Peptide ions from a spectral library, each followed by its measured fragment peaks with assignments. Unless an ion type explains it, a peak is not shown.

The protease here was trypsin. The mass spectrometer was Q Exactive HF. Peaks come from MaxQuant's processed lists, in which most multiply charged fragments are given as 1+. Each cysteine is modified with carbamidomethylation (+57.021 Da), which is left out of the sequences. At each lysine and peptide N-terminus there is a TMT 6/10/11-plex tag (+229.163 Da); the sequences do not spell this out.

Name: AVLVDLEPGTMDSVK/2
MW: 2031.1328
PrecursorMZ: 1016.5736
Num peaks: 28
155.081 4 internal PG
185.165 4 internal VL-CO
213.159 4 internal VL
230.170 100 tag ion
238.118 2 internal PGT-H2O
243.133 2 internal LE
256.129 4 internal PGT
273.212 26 a(1)
301.207 64 b(1)
328.185 2 internal LVD
372.280 23 a(2)
376.275 49 y(1)
400.275 84 b(2)
475.344 8 y(2)
485.364 5 a(3)
502.195 5 internal PGTMD
513.359 72 b(3)
562.375 62 y(3)
612.428 24 b(4)
677.402 7 y(4)
727.454 76 b(5)
808.442 7 y(5)
840.538 17 b(6)
941.582 3 a(7)
966.510 3 y(7)
969.579 13 b(7)
970.583 13 b(7) iso1
1063.563 48 y(8)
P(correct): 0.99